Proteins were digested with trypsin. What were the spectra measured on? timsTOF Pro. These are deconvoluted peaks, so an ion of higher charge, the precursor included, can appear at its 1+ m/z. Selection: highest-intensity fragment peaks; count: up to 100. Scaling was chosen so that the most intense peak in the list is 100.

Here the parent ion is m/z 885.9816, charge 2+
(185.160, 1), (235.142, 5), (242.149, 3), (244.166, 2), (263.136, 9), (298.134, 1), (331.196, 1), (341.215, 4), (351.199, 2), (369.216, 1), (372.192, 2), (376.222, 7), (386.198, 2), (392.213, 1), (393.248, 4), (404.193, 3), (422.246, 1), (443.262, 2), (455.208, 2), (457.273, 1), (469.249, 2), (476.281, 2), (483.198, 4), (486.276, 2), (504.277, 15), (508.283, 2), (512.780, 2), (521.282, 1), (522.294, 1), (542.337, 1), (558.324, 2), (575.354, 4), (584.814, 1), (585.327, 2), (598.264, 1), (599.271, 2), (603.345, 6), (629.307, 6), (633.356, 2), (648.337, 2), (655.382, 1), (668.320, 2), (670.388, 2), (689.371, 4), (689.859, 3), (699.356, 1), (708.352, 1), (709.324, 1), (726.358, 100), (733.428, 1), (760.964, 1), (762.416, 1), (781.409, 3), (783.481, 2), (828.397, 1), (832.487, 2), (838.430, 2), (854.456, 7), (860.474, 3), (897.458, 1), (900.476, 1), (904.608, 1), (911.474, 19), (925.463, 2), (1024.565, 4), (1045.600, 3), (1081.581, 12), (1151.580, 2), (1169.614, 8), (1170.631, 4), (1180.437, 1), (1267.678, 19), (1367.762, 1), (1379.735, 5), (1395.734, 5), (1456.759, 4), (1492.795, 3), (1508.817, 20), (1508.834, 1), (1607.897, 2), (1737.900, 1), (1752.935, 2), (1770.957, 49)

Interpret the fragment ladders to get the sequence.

The precursor ion at m/z 885.9816 carries charge 2+, so its neutral mass is 1769.949 Da.

Beginning at water plus a proton (19.018), read the y ions from the C-terminus:
y2 244.166: +225.148 = a gap consistent with K + P
y3 404.193: +160.027 = C(+57.02)
y5 629.307: +225.114 = a gap consistent with P + Q
y6 726.358: +97.051 = P
y7 854.456: +128.098 = K
y8 911.474: +57.018 = G
y9 1024.565: +113.091 = L/I
y10 1081.581: +57.016 = G
y 1267.678: +186.097 = a gap consistent with W, or S + V
y 1395.734: +128.056 = Q
y 1508.817: +113.083 = L/I
y 1607.897: +99.080 = V
Subtract the last y ion from the whole peptide (MH+): 163.06 = Y

In the b series, reading runs from the N-terminus and begins at a proton (1.007):
b2 263.136: +262.129 = a gap consistent with V + Y
b3 376.222: +113.086 = L/I
b4 504.277: +128.055 = Q
b5 603.345: +99.068 = V
b 860.474: +257.129 = a gap consistent with A + W, or E + K, or R + T
b 1045.600: +185.126 = a gap consistent with G + K
b 1367.762: +322.162 = a gap of unknown composition
What is left from the last b ion to MH+ less water: 385.18 = a gap of unknown composition

Between the cleavages of b 603.345 and y 1081.581, by the precursor mass: 87.04 = S

That gives YVLQVSGLGKP(225.114 Da)C[Carbamidomethyl](225.148 Da); these steps do not settle the rest. Leu and Ile weigh the same, so both are written L.

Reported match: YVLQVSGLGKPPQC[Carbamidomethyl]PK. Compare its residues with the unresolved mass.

Gap 225.114 -> PQ (225.111)
Gap 225.148 -> PK (225.148)
Peptide mass: 1769.950 Da (calculated).

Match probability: 0.99
Fragment assignments:
235.142 → a2
242.149 → internal-LQ
244.166 → y2
263.136 → b2
341.215 → internal-VLQ
376.222 → b3
404.193 → y3
476.281 → a4
483.198 → internal-PPQC[Carbamidomethyl]
486.276 → b4-H2O
504.277 → b4
512.780 → y9++
575.354 → a5
584.814 → y11++
603.345 → b5
629.307 → y5
689.371 → y13-H2O++
689.859 → y13-NH3++
709.324 → y6-NH3
726.358 → y6
832.487 → a8
854.456 → y7
860.474 → b8
900.476 → b9-NH3
911.474 → y8
1024.565 → y9
1045.600 → b10
1081.581 → y10
1151.580 → y11-NH3
1267.678 → y12
1367.762 → b13
1395.734 → y13
1508.817 → y14
1607.897 → y15
1770.957 → precursor